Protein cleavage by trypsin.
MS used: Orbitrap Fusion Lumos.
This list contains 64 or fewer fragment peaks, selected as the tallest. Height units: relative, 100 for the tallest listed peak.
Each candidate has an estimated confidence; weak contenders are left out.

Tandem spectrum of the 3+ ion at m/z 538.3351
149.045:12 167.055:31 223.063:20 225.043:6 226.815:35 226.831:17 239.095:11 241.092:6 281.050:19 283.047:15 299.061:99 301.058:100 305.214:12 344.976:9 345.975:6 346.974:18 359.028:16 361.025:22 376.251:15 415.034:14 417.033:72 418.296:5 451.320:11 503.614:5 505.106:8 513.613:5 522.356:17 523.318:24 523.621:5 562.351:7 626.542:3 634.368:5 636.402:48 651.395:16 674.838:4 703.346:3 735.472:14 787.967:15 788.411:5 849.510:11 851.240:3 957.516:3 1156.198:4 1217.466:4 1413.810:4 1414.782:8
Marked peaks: b3 (636.402); b2 (523.318); y2 (522.356); y3 (651.395); b1 (376.251); b4 (735.472); intact tag (305.214); b5 (849.510); y3-NH3 (634.368)
Rank 1: [TMTpro]-AFLVNIEK[TMTpro]A
Estimated confidence: firm, 99%
Other candidates: n/a
Mods: a TMTpro tag on the N-terminus and a TMTpro tag on K8; Monoisotopic mass: 1611.9845 Da; Explained intensity: 21%; Bonds covered: 7 of 8